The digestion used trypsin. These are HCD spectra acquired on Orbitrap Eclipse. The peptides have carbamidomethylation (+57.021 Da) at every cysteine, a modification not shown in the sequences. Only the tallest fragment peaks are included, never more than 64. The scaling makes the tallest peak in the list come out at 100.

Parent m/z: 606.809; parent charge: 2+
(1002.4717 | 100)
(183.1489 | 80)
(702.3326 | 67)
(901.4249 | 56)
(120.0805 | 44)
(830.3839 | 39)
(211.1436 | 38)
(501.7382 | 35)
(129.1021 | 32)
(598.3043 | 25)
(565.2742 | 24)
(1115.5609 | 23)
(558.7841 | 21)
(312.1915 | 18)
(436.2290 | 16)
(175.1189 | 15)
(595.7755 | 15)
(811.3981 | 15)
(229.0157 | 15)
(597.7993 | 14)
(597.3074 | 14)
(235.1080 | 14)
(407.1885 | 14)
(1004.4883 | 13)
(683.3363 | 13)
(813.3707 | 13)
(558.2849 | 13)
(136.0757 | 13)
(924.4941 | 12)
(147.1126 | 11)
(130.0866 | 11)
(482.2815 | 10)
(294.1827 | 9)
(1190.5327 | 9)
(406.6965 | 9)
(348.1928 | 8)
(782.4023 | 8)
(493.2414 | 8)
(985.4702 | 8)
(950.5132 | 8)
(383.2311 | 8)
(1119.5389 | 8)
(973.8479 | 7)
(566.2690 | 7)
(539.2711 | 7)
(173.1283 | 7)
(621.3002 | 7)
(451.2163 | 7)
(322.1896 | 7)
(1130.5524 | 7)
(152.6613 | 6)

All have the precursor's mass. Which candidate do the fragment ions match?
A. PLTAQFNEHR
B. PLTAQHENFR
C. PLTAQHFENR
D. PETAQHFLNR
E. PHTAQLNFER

Answer: B
The b and y ions that match come to 12 for A, 15 for B, 13 for C, 3 for D and 4 for E.

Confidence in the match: secure, 99%
Fragment ions: 120.0805 = imm(F) | 175.1189 = y1 | 183.1489 = a2 | 211.1436 = b2 | 294.1827 = b3-H2O | 312.1915 = b3 | 322.1896 = y2 | 383.2311 = b4 | 406.6965 = y6-H2O 2+ | 407.1885 = y6-NH3 2+ | 436.2290 = y3 | 451.2163 = y7 2+ | 501.7382 = y8 2+ | 558.2849 = y9 2+ | 565.2742 = y4 | 597.7993 = parent-H2O 2+ | 598.3043 = parent-NH3 2+ | 702.3326 = y5 | 813.3707 = y6-NH3 | 830.3839 = y6 | 901.4249 = y7 | 1002.4717 = y8 | 1115.5609 = y9